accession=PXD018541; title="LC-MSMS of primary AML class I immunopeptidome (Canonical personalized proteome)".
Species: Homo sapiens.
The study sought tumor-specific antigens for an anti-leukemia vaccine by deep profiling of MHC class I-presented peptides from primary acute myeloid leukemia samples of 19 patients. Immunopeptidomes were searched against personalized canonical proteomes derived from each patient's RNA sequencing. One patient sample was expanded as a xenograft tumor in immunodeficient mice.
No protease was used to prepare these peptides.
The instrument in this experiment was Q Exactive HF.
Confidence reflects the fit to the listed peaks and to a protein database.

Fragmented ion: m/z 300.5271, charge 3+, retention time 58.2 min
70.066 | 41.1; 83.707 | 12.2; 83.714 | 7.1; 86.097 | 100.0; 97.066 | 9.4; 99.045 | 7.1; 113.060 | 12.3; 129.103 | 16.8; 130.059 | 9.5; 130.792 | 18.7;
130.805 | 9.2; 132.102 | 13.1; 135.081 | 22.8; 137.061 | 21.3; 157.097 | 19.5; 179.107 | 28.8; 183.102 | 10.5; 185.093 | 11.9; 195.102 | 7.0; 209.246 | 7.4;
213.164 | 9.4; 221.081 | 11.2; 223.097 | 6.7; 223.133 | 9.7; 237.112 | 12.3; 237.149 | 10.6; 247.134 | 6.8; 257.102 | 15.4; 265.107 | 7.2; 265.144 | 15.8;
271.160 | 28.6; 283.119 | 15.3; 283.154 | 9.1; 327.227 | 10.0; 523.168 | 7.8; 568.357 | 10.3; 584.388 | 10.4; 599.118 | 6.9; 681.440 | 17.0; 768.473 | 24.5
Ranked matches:
1. SPKVRLSL (confidence 90%)
Molecular formula: C40H74N12O11; Monoisotopic mass: 898.5600 Da; Bond coverage: 5 of 7; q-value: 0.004; Protein match: Tapasin-related protein (TAPBPL, Q9BX59); Species: Homo sapiens; Neutral mass: 898.559 Da; Order not fixed by the main ion series: S1-P2, V4-R5
Interpreted peaks:
imm P 70.066
imm L/I 86.097
y1 132.102
b3^2 157.097
b2 185.093
b5 568.357
b6 681.440
b7 768.473